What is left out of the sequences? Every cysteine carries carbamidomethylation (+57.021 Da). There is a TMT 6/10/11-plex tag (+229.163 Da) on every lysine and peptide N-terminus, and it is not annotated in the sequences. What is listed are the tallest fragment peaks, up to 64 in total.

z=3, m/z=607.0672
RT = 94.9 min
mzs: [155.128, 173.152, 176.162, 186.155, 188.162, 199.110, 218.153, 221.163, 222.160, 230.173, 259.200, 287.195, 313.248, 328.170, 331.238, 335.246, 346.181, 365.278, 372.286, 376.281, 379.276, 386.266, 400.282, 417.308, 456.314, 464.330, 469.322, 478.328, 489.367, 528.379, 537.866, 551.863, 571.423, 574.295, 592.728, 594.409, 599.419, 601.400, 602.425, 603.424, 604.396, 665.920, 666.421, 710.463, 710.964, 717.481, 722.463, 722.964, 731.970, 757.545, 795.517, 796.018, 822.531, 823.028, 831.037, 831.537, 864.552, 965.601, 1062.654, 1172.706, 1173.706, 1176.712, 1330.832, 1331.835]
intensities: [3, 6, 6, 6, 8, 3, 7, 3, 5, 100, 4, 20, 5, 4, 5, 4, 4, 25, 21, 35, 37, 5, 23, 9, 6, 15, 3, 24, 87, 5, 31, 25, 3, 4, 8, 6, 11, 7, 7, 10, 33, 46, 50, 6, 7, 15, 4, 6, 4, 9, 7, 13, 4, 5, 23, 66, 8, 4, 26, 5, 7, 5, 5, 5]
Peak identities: cleaved tag at 230.173, y2 at 489.367, b8++ 13C at 666.421, b8++ at 665.920, b3++ at 379.276, y1 at 376.281, y3 at 604.396, y7 at 1062.654, b6++ at 551.863, b5++ at 478.328, b2 at 400.282, a2 at 372.286, b1 at 287.195, y4 at 717.481, b3 at 757.545, y5 at 864.552, y8++ 13C at 710.964, y8++ at 710.463, b9++ 13C at 722.964, b8 13C at 1331.835, b8 at 1330.832, int(PTFID) at 574.295, a1 at 259.200, y6 at 965.601, int(PTF-H2O) at 328.170, b9++ at 722.463, int(PTF) at 346.181, b5-H2O++ at 469.322, int(PT) at 199.110
Top candidate: GIKPTFIDLK (almost certain)
Molecular formula: C78[13C]12H150N15[15N]3O20
Calculated monoisotopic mass: 1818.1587 Da
Error: +11.5 ppm
Share of listed intensity explained: 64%
Cleavages seen: 9 of 9
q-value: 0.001
Protein's organism: Desulfitobacterium hafniense

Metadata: The biological material was derived from Desulfitobacterium hafniense DCB-2. Recorded for this sample: strain: DCB-2; material: cells; extract: OFF-Gel peptide fraction; fraction: 11. Proteins were subjected to digestion with trypsin. Mass spectrometer: Orbitrap Fusion Lumos. Fragmentation method: HCD.